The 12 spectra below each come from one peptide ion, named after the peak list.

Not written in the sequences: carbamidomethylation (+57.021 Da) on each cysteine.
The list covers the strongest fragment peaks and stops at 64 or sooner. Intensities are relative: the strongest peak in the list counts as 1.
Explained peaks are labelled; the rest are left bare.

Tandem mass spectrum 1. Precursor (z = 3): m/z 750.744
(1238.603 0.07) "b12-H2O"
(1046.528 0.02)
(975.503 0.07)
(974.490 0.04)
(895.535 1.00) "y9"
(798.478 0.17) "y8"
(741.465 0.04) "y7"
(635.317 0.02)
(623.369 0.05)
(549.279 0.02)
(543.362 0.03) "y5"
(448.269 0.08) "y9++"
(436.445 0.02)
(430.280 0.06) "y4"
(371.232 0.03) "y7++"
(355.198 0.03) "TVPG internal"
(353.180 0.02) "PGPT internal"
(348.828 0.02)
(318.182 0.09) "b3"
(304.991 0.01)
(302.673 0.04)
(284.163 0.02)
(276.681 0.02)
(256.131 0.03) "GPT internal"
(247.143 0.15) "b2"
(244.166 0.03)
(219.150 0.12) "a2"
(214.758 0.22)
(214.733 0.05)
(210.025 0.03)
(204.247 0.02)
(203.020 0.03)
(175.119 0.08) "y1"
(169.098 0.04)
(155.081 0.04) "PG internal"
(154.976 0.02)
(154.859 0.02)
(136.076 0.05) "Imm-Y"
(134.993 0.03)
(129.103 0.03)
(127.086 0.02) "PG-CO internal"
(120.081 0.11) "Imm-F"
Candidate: VFAYGTSKETATVPGPTIIAAR, 0.90
Modifications: none
Intensity explained: 73%
Residues the ladder does not order: V1-F2, Y4-V13, P16-T17, I19-A21

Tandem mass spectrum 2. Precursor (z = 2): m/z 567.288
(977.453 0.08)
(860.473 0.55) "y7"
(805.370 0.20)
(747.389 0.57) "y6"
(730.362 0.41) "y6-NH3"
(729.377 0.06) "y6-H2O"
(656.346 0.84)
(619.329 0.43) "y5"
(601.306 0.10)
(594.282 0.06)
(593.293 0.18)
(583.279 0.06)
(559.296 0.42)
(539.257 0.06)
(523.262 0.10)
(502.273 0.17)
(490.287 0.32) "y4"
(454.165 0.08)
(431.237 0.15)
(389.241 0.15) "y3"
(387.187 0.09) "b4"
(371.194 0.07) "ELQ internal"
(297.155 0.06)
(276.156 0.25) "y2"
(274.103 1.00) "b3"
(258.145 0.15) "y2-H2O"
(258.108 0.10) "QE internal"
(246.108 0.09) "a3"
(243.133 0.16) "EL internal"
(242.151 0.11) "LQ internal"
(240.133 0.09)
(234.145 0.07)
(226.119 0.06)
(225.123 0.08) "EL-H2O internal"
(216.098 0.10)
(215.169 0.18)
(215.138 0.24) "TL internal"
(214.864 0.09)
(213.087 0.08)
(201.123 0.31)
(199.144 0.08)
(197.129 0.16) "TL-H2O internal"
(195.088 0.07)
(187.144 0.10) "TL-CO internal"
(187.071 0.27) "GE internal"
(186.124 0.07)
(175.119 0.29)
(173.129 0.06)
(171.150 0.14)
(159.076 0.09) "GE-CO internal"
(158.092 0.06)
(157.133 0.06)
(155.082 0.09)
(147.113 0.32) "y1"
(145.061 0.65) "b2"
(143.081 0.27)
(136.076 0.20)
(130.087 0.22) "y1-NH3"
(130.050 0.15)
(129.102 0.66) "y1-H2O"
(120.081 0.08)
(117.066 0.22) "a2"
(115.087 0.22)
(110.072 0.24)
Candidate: SGELQETLEK, 0.99
Modifications: none
Intensity explained: 57%
Residues the ladder does not order: S1-G2

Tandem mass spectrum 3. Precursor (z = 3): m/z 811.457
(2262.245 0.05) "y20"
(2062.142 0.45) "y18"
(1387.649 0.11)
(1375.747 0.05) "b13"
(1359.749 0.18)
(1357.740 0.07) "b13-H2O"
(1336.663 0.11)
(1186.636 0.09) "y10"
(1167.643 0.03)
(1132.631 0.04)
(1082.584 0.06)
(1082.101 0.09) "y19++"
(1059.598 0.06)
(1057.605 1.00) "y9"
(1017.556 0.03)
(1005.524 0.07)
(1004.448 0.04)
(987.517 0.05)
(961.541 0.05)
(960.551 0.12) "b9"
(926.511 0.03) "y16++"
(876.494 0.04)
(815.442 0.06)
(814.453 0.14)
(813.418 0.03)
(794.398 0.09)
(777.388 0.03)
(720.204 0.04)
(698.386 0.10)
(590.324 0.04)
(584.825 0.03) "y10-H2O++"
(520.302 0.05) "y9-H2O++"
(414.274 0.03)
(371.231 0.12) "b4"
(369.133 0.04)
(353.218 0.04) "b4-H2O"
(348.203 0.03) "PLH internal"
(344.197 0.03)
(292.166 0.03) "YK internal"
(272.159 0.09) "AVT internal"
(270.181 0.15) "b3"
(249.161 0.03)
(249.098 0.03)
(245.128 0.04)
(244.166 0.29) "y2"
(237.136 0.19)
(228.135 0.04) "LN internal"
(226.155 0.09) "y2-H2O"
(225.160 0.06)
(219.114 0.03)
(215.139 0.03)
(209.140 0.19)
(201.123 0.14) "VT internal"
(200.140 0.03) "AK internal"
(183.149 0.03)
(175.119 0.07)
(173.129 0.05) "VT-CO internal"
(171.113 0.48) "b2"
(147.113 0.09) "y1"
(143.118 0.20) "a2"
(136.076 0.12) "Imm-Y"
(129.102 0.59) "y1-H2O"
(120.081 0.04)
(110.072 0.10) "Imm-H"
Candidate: VAVTPLHLESAKEPPLNTYKPK, 0.90
Modifications: none
Intensity explained: 68%
Residues the ladder does not order: V1-A2, P5-L6, H7-E9, S10-K12, P14-K20

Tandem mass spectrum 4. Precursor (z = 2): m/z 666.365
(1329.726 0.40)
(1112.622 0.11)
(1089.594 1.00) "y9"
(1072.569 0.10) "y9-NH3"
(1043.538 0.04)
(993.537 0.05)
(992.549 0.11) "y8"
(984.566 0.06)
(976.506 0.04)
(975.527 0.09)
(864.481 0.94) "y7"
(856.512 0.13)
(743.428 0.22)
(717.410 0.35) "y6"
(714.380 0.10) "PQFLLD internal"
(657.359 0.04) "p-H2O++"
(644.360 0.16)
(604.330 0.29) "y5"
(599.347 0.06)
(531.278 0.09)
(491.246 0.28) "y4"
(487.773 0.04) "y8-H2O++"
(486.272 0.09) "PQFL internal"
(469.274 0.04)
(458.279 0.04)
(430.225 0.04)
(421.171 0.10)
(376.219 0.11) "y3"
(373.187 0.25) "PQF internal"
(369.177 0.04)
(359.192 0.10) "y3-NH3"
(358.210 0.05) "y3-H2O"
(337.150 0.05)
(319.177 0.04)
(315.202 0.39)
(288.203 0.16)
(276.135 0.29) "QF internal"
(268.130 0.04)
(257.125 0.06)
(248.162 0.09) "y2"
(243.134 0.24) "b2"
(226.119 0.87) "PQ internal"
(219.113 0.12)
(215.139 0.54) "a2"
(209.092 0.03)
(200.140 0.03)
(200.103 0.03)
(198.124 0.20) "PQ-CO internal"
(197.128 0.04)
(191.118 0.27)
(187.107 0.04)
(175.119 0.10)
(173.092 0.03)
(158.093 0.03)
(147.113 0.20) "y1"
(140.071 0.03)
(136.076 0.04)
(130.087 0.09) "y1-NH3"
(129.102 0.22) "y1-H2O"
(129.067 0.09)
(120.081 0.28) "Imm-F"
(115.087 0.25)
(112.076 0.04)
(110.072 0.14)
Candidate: LEPQFLLDQTK, 0.99
Modifications: none
Intensity explained: 65%
Residues the ladder does not order: L1-E2

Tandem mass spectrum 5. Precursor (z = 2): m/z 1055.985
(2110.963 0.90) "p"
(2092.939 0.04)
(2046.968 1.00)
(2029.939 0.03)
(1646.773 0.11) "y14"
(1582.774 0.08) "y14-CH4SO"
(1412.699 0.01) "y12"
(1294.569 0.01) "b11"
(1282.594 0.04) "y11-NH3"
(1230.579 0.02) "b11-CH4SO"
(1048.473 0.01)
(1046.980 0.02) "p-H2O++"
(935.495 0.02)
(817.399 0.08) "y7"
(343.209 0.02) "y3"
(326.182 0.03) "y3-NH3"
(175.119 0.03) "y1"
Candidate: SVYDSM[Oxidation]LPNRDNSLCPAR, 0.90
Modifications: oxidation on M6
Intensity explained: 55%
Residues the ladder does not order: S1-D4, S5-M6, L7-D11, N12-C15, P16-A17

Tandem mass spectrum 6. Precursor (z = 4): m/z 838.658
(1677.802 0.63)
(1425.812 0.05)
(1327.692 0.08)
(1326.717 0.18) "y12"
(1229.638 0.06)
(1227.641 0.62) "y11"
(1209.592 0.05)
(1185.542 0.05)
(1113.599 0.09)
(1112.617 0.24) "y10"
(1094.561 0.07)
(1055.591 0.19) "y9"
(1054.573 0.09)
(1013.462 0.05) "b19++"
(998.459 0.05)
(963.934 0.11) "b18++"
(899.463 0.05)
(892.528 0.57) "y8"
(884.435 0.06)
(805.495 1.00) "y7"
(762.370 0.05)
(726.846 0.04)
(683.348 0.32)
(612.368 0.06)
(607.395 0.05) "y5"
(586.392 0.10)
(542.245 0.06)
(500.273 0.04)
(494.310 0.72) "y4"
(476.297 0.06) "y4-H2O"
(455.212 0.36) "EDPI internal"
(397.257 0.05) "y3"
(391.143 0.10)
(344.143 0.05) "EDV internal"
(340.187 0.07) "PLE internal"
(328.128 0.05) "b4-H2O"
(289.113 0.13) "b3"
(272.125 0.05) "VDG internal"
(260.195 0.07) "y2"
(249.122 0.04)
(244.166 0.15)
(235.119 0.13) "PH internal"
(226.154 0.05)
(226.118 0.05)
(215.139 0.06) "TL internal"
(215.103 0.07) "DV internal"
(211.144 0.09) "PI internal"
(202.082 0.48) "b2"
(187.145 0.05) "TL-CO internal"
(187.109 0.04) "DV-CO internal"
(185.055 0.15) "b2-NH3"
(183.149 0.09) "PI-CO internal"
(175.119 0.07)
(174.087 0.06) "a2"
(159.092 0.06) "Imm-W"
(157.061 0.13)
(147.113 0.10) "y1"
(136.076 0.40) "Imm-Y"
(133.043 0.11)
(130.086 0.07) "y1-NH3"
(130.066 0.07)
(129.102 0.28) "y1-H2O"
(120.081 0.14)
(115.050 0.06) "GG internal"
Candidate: SNSGEGGEDPIRWSPLEDVVDGYSPTLPHLK, 0.90
Modifications: none
Intensity explained: 70%
Residues the ladder does not order: S1-N2, G4-D18, P25-T26

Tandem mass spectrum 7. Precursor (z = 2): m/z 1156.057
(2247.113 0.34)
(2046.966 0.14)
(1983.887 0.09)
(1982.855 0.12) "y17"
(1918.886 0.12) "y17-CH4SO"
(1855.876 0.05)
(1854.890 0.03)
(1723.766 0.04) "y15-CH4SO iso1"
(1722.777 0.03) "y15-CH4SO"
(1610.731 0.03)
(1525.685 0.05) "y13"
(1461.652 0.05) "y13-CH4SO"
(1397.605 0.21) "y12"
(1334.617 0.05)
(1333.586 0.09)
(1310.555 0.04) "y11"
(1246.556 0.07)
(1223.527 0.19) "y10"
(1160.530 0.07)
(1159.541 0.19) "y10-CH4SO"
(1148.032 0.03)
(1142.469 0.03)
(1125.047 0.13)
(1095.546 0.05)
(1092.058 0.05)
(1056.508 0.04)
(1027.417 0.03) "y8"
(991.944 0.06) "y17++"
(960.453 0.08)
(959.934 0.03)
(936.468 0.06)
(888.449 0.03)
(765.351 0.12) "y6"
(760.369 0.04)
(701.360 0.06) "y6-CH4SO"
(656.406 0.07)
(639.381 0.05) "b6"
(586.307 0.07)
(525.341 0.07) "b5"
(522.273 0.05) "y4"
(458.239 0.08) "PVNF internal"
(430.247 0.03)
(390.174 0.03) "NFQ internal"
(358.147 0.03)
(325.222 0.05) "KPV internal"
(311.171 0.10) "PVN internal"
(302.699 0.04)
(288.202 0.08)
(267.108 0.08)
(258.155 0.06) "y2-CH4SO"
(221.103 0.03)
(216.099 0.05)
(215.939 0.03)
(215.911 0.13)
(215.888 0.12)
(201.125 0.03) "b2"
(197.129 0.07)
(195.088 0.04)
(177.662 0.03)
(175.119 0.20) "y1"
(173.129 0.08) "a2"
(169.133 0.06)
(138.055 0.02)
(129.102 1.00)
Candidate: SIKPVNFQSSPVM[Oxidation]DNETVM[Oxidation]R, 0.99
Modifications: oxidation on M13 and oxidation on M19
Intensity explained: 37%
Residues the ladder does not order: S1-I2, P4-V5, P11-V12, M13-D14, N15-E16, T17-M19

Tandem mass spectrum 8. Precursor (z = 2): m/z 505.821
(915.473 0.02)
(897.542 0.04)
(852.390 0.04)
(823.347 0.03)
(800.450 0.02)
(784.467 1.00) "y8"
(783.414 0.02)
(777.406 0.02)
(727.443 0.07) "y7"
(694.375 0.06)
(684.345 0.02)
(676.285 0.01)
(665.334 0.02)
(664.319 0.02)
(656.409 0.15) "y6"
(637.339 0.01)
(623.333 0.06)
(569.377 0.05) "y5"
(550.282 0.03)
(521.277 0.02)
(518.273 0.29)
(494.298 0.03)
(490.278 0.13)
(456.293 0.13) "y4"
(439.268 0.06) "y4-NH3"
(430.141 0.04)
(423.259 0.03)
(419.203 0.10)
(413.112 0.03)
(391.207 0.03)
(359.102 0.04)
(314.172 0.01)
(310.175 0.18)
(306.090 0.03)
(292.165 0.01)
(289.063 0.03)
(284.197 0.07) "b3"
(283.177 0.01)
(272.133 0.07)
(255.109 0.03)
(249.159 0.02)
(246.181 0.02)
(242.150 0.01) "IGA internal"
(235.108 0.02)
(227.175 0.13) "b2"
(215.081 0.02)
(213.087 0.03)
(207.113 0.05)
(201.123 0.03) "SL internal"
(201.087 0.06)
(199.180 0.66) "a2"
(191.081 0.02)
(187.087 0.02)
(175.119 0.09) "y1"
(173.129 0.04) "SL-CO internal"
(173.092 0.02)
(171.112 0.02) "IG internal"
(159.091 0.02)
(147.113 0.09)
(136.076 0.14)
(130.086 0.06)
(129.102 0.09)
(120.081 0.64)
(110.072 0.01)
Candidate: LIGASLPAIR, 0.99
Modifications: none
Intensity explained: 47%
Residues the ladder does not order: P7-I9

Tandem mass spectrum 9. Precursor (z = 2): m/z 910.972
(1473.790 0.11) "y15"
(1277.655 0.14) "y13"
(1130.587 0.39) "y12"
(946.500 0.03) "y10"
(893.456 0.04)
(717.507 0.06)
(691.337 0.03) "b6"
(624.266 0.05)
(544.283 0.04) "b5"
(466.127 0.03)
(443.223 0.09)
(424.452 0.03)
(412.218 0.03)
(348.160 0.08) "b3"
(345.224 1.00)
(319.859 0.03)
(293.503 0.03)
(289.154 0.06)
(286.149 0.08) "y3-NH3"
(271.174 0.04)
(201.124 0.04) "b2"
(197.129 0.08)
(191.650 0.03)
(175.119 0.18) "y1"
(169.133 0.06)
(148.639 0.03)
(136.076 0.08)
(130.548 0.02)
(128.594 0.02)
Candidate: SLM[Oxidation]PVFPSPAAGSLFAGR, 0.90
Modifications: oxidation on M3
Intensity explained: 38%
Residues the ladder does not order: S1-L2, P4-V5, P7-S8, P9-G17

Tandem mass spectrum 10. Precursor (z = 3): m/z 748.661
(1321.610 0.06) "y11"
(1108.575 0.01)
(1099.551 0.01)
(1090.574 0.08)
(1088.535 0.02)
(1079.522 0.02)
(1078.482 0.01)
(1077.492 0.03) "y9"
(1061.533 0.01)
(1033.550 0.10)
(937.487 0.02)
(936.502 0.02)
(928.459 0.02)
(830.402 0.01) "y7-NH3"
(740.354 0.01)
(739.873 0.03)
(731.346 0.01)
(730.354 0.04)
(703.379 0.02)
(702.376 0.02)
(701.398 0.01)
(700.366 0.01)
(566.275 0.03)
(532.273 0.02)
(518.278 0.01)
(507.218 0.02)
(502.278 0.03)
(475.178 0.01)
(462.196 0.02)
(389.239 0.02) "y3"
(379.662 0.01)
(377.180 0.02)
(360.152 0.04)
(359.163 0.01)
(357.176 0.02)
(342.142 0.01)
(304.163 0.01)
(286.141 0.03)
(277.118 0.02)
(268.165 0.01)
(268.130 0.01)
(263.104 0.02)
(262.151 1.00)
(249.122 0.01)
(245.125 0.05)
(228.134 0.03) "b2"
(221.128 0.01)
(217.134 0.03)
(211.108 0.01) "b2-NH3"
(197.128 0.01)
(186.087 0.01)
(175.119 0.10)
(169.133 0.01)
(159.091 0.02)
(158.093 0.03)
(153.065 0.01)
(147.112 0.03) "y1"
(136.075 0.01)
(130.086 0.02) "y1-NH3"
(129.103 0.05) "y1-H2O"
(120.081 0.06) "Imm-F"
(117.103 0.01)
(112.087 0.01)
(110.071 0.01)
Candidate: VQTECASM[Oxidation]PFDDQCAVLEK, 0.90
Modifications: oxidation on M8
Intensity explained: 13%
Residues the ladder does not order: V1-Q2, T3-M8, P9-F10, D11-V16, L17-E18

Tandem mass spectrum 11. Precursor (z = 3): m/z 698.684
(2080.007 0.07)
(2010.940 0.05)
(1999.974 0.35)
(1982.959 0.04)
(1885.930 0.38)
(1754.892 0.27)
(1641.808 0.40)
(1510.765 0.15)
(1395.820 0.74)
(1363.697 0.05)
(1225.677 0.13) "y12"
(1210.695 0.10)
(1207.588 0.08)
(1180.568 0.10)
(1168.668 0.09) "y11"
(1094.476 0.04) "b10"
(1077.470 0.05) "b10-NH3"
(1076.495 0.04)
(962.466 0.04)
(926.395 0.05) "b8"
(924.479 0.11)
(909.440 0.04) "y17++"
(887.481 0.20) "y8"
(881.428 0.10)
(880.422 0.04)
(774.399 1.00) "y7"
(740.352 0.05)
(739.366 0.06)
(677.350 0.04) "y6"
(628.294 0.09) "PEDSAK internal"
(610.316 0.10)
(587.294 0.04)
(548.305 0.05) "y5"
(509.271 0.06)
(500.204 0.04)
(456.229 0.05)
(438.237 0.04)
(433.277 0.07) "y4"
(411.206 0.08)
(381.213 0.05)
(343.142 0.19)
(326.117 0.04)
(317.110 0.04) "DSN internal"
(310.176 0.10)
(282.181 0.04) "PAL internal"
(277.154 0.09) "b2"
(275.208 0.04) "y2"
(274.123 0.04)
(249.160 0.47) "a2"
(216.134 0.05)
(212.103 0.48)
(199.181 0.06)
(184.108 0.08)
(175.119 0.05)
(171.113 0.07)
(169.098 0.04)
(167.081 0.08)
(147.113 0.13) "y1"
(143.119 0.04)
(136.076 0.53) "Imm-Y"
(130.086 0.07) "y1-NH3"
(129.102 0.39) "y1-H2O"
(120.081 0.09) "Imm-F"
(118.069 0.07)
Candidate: YIDSNFEGPALLPEDSAKK, 0.99
Modifications: none
Intensity explained: 42%
Residues the ladder does not order: Y1-I2, D3-E7, P9-A10, S16-A17

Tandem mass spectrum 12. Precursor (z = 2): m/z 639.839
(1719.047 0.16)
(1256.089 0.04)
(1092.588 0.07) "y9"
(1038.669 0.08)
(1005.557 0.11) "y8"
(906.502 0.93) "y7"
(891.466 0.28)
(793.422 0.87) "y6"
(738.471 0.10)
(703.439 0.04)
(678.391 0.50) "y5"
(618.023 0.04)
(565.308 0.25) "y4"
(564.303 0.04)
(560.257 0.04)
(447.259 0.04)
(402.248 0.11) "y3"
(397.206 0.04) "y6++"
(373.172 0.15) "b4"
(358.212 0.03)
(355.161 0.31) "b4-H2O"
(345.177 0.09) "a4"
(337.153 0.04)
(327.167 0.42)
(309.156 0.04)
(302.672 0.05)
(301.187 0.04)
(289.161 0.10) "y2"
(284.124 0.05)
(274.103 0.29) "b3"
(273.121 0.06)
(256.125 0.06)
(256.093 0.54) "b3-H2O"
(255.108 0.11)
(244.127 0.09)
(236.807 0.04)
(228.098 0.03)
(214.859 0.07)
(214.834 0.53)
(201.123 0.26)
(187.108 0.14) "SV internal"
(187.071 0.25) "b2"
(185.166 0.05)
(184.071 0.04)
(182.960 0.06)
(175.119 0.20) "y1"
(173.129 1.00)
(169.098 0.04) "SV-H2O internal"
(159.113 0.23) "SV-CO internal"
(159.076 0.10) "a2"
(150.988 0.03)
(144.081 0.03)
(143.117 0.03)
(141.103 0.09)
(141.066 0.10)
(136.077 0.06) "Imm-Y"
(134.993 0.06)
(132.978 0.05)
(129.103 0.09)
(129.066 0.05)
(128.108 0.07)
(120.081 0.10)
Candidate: ADSVIDLYLNR, 0.99
Modifications: none
Intensity explained: 54%
Residues the ladder does not order: A1-D2

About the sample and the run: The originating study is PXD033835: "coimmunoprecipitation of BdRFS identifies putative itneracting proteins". The sample originates from Brachypodium distachyon. Protease used: trypsin. Acquisition instrument: Q Exactive HF. Fragment m/z values are singly charged equivalents where a charge could be assigned, and as recorded otherwise.